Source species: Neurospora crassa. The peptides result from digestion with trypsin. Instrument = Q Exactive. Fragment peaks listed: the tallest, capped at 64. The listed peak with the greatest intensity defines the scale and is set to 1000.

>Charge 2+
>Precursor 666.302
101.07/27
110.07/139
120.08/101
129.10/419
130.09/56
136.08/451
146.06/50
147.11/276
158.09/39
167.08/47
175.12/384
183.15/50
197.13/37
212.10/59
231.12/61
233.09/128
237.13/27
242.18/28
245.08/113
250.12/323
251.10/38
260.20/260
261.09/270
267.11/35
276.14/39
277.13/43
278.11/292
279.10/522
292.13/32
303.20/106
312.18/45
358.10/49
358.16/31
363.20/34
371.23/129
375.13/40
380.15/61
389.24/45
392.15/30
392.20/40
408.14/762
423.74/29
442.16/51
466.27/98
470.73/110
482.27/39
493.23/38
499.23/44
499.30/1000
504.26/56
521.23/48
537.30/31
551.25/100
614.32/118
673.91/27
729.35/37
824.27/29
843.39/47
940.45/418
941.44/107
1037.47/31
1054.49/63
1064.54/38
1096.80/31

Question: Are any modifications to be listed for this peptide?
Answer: No modification to report.

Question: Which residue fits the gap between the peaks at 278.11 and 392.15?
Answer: The gap equals 114.04 and corresponds to asparagine (N), which has a residue mass of 114.04.

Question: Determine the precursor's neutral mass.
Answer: 1330.589 Da, found by subtracting 1.00728 from the m/z and multiplying the difference by 2.

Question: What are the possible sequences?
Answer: NYNPNDDPNIR [very strong, 99%]

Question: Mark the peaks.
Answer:
136.08: imm(Y)
158.09: y_1-NH3
175.12: y_1
212.10: internal-NP
250.12: a_2
261.09: b_2-NH3
278.11: b_2
375.13: b_3-NH3
392.15: b_3
442.16: internal-PNDD
470.73: y_8²⁺
482.27: y_4-NH3
499.30: y_4
614.32: y_5
729.35: y_6
843.39: y_7
940.45: y_8
1037.47: y_9-NH3
1054.49: y_9

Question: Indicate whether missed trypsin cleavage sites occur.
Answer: Zero missed sites.

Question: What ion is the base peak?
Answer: The peak at m/z 499.30 is the ion y_4, which here means the last 4 residues (PNIR), charge 1+.

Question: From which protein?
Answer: RRM domain-containing protein (NCU07548, Q7S301), residues 87 to 97.

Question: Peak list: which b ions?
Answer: b2 and b3.